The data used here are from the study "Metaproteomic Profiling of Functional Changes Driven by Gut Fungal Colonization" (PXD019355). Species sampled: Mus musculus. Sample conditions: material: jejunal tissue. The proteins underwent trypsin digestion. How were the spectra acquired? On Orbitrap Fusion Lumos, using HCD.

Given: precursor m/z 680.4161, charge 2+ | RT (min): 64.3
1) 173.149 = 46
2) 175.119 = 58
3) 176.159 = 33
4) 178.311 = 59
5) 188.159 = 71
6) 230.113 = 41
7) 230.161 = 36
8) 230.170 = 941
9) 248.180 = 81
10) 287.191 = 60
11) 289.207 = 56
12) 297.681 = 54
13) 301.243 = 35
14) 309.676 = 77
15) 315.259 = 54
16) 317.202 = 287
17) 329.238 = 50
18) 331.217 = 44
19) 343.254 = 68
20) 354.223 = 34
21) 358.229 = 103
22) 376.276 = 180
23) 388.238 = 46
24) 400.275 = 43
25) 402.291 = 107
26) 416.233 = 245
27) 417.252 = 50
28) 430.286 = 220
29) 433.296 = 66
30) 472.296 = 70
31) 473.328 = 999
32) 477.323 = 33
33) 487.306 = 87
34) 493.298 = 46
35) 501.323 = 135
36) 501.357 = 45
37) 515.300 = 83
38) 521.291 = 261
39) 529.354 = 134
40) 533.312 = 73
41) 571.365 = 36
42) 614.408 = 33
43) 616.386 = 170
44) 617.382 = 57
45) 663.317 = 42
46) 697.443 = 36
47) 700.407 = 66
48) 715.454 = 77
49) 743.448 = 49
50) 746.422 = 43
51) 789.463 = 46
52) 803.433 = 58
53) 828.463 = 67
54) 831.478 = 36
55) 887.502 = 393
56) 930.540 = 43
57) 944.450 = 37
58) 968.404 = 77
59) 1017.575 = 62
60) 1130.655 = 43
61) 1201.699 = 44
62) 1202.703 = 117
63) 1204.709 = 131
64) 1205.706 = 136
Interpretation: (tmt)-SIVSVGDPK(tmt)
Confidence: 99%
Formula: C55[13C]8H108N12[15N]2O18 | Mass error: +0.1 ppm | Explained intensity: 52% | Cleavages seen: 7 of 8 | Observed mass: 1358.818 Da | Stretches of unproven order: G6-D7
Matched peaks: y1+ at 376.276; y2+ at 473.328; y6+ at 831.478; y7+ at 930.540; b1+ at 317.202; b2+ at 430.286; b3+ at 529.354; b4+ at 616.386; b5+ at 715.454; b7+ at 887.502; b5-H2O+ at 697.443; a1+ at 289.207; a2+ at 402.291; a3+ at 501.357; cleaved tag at 230.170